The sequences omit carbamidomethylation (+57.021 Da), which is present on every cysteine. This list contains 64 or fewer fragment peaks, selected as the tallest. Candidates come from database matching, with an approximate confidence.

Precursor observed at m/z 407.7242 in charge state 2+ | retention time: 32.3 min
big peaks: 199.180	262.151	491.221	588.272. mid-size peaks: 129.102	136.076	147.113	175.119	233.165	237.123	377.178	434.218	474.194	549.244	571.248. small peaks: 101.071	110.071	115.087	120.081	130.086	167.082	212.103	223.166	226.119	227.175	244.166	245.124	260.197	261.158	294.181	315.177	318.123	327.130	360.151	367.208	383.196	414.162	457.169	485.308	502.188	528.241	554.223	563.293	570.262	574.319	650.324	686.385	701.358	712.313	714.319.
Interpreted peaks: 175.119 -> y1; 262.151 -> y2; 377.178 -> y3; 491.221 -> y4; 588.272 -> y5; 701.358 -> y6; 227.175 -> b2; 245.124 -> y2-NH3; 360.151 -> y3-NH3; 474.194 -> y4-NH3; 570.262 -> y5-H2O; 571.248 -> y5-NH3; 199.180 -> a2; 212.103 -> int PN; 327.130 -> int PND; 414.162 -> int PNDS
Ranking:
- ILPNDSR, probability 99%
Modifications: none
Formula: C34H59N11O12
Calculated mass: 813.4345 Da
Intensity explained: 67%
Protein: Sperm-associated antigen 6 (g.19714, A0A1B6F7E2)
Residues: 439-445
Observed mass: 813.434 Da

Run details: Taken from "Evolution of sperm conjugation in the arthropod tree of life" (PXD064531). Conditions of this sample: organism: Cuerna striata; material: spermatostyles (pooled from several males); extract: SDS-PAGE gel slice, in-gel tryptic digest; fraction: gel slice 2. For digestion, trypsin was used. What were the spectra measured on? Orbitrap Fusion Lumos.